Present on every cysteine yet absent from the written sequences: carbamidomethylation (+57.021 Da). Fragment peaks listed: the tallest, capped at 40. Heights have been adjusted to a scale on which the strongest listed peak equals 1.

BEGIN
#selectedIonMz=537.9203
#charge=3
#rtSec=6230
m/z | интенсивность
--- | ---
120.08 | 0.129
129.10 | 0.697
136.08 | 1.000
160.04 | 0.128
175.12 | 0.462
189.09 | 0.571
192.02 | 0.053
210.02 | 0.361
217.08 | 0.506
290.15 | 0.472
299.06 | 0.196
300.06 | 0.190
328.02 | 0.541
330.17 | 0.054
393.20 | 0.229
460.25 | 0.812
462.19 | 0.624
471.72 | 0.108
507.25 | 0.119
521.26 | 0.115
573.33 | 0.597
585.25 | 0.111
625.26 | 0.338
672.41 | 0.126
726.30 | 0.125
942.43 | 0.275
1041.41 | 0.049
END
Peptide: SELIKDAETYGDDR 99%
Elemental formula: C67H106N18O28 | Theoretical neutral mass: 1610.7424 Da | Precursor error: -2.1 ppm | Explained intensity: 48% | Species: Pseudomonas putida
Labelled peaks: immonium Y = 136.08 | y_4 = 462.19 | a_2 = 189.09 | b_2 = 217.08 | y_2 = 290.15 | y_1 = 175.12 | y_5 = 625.26 | y_6 = 726.30 | y_10++ = 585.25 | b_3 = 330.17 | y_9 = 1041.41

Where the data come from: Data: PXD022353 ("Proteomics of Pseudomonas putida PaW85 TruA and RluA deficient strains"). The biological material was derived from Pseudomonas putida KT2440. Enzymatic digestion was performed using trypsin. Which instrument? LTQ Orbitrap XL.